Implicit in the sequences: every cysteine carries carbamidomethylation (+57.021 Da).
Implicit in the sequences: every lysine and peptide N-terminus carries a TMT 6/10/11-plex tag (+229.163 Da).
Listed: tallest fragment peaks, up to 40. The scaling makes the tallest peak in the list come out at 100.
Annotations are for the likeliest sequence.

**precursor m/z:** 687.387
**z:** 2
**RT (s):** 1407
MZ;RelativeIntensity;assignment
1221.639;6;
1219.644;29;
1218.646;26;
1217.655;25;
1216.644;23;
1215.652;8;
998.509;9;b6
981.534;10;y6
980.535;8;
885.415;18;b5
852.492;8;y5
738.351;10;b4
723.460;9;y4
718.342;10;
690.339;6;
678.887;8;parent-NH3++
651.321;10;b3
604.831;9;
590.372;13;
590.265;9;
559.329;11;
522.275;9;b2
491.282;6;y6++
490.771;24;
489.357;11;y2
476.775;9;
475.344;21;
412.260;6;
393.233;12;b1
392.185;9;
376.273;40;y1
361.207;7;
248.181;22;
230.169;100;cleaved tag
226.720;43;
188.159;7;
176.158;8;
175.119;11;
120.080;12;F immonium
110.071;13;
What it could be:
- YEESFIK, probability 99%
Molecular formula: C59[13C]8H102N10[15N]2O18
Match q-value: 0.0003

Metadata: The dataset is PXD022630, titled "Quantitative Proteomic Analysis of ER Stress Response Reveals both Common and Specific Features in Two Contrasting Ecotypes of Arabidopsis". organism=Arabidopsis thaliana. Sample details: material: whole seedlings. The protease used was trypsin. Fragmentation was carried out by HCD, with Q Exactive as the instrument.